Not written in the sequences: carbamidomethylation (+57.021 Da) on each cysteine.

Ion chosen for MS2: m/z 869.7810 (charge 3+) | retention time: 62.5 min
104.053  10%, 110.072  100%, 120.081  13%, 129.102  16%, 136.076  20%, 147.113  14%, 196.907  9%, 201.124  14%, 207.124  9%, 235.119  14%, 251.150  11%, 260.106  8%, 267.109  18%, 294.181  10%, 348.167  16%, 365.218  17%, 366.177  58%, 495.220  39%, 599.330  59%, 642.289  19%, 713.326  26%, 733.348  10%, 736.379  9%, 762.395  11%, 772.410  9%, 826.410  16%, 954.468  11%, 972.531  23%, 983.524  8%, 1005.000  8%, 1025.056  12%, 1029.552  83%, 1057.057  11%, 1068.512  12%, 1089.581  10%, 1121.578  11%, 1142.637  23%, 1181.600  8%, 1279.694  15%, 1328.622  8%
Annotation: 110.072 H immonium, 1029.552 y9, 599.330 y5, 366.177 b3, 495.220 b4, 713.326 b6, 972.531 y8, 1142.637 y10, 136.076 Y immonium, 642.289 b5, 267.109 internal-HE, 365.218 y3, 348.167 b3-H2O, 129.102 y1-H2O, 826.410 b7, 1279.694 y11, 235.119 internal-PH, 147.113 y1, 201.124 a2, 120.081 F immonium, 1025.056 y18-CH4SO²⁺, 1068.512 b9, 251.150 internal-LH, 1121.578 y19²⁺, 1057.057 y18²⁺, 762.395 y6, 954.468 b8, 294.181 y2, 1089.581 y19-CH4SO²⁺, 104.053 M immonium, 733.348 b12²⁺, 207.124 internal-PH-CO, 983.524 y17²⁺, 1181.600 b10, 1005.000 b17²⁺, 1328.622 b11
Candidate peptides:
1. DLHEFALQNLM(+15.99)HIGPLYPHAFK (99%)
Modified residues: oxidation on M11 | Molecular formula: C122H179N31O31S | Calculated monoisotopic mass: 2606.3104 Da | Intensity explained: 96% | Backbone bonds with an ion: 17 of 21 | Protein match: HEAT repeat-containing protein 5B (HEATR5B, Q9P2D3) | Protein's organism: Homo sapiens

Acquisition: Source organism: Homo sapiens. Recorded for this sample: strain: HEK293; material: cells; fraction: 09. The protease used was trypsin. Frag. method: HCD.